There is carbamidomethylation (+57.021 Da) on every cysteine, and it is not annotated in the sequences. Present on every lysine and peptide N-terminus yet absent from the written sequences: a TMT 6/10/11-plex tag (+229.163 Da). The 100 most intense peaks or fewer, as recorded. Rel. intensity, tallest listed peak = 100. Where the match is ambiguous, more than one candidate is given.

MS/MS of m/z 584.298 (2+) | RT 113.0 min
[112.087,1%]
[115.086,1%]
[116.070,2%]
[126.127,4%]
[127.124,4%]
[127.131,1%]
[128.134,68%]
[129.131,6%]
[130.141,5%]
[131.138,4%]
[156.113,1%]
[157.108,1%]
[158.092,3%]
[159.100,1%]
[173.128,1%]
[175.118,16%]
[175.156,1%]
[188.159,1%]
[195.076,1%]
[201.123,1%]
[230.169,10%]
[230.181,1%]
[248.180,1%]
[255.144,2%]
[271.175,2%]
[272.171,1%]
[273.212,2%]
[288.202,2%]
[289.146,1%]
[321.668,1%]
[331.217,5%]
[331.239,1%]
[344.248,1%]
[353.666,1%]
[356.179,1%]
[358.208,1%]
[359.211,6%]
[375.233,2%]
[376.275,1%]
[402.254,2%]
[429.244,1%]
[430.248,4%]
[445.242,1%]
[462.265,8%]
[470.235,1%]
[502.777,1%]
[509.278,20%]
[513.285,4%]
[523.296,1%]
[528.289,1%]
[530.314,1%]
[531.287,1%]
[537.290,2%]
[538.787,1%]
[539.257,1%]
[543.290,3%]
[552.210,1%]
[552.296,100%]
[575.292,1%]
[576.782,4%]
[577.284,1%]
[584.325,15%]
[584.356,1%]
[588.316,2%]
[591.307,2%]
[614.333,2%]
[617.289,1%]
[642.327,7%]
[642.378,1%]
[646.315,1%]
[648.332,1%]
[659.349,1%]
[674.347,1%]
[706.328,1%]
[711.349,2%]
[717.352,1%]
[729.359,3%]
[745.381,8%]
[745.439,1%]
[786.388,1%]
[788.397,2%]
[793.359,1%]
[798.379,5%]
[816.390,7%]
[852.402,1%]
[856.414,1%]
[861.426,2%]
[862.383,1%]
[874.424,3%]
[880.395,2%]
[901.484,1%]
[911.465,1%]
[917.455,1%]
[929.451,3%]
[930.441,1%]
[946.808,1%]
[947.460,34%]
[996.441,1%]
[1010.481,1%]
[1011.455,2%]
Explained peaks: 175.118: y1 +R; 288.202: y2 +I; 375.233: y3 +S; 462.265: y4 +S; 591.307: y5 +E; 359.211: b1 +E; 430.248: b2 +A; 706.328: b4 +M[+15.9949]E; 793.359: b5 +S; 880.395: b6 +S; 157.108: y1-H2O; 158.092: y1-NH3; 271.175: y2-NH3; 358.208: y3-NH3; 445.242: y4-NH3; 674.347: y6-CH4SO; 745.381: y7-CH4SO; 513.285: b3-CH4SO; 642.327: b4-CH4SO; 729.359: b5-CH4SO; 816.390: b6-CH4SO; 862.383: b6-H2O; 331.217: a1; 402.254: a2; 552.296: prec-CH4SO^2; 575.292: prec-H2O^2; 112.087: imm. R-NH3; 230.169: whole tag; 126.127: reporter; 127.124: reporter; 127.131: reporter; 128.134: reporter; 129.131: reporter; 130.141: reporter; 131.138: reporter
Peptide: EAM[+15.9949]ESSIR - 99%
Mods: oxidation on M3
Elemental formula: C44[13C]4H83N12[15N]O18S
Backbone bonds with an ion: 7 of 7
Source protein: Tektin (CHLREDRAFT_24358, A8J8F6)
Residues: 463-470
Taxon: Chlamydomonas reinhardtii
Order taken from the database: none

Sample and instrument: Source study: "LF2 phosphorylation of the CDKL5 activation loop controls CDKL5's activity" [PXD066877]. Material from Chlamydomonas reinhardtii was analysed. Experimental condition: method: TMT 6-plex, Q Exactive Plus. Proteins were digested with trypsin. Frag. method: HCD.